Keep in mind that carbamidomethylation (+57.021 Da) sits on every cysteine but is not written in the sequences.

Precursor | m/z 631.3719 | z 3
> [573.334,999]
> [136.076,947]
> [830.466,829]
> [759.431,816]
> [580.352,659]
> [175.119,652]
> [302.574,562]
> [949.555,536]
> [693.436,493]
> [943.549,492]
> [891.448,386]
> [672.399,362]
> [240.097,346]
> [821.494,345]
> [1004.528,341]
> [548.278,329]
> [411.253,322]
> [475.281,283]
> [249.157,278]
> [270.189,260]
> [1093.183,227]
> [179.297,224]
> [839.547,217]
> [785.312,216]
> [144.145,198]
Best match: IRPVNIQQLASVTVTPR (confident, 99%)
PTMs: none | Formula: C83H146N26O24 | Mass error: -3.4 ppm | Explained intensity: 62% | Bonds covered: 10 of 16 | Taxon: Aspergillus brasiliensis | Precursor neutral mass: 1891.094 Da | Stretches of unproven order: I1-R2, P3-N5, T13-P16
Explained peaks:
m/z 175.119: y1
m/z 270.189: b2
m/z 411.253: b7^2
m/z 475.281: b8^2
m/z 573.334: y5
m/z 580.352: b5
m/z 672.399: y6
m/z 693.436: b6
m/z 759.431: y7
m/z 821.494: b7
m/z 830.466: y8
m/z 943.549: y9
m/z 949.555: b8

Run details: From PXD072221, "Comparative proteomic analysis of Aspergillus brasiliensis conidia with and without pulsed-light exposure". Source species: Aspergillus brasiliensis CBS 101740. Proteins briefly migrated in SDS-PAGE, excised as a single band, cysteines alkylated, trypsin digested; label-free LC-MS/MS on a Q Exactive HF. Sample details: strain: CBS 101740; material: conidia; treatment: untreated control; dose: 0 J/cm2. Enzyme used for proteolysis: trypsin. Spectrometer: Q Exactive HF.